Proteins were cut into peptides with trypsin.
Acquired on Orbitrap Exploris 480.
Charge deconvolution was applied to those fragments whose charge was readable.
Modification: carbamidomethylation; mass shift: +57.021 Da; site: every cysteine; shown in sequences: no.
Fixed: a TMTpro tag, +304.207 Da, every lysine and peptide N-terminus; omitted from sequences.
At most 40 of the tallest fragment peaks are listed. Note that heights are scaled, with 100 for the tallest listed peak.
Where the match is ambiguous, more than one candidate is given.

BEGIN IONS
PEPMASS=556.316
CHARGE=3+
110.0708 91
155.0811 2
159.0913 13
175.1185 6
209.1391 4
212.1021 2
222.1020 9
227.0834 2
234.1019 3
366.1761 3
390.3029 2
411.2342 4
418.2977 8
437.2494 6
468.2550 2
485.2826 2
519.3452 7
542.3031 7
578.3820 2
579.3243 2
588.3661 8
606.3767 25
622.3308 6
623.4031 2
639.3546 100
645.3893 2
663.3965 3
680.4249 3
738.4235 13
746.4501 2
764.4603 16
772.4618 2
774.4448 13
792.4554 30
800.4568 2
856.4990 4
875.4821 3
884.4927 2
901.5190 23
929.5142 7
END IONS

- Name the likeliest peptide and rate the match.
  #1 ITSWHVPGGPGVR (99%)

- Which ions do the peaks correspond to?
  175.1185 y(1)
485.2826 y(5)
542.3031 y(6)
639.3546 y(7)
738.4235 y(8)
875.4821 y(9)
418.2977 b(1)
519.3452 b(2)
606.3767 b(3)
792.4554 b(4)
929.5142 b(5)
411.2342 y(4)-NH3
468.2550 y(5)-NH3
622.3308 y(7)-NH3
588.3661 b(3)-H2O
774.4448 b(4)-H2O
390.3029 a(1)
578.3820 a(3)
764.4603 a(4)
901.5190 a(5)
155.0811 int. PG
212.1021 int. PGG
366.1761 int. PGGPG
110.0708 immonium H
159.0913 immonium W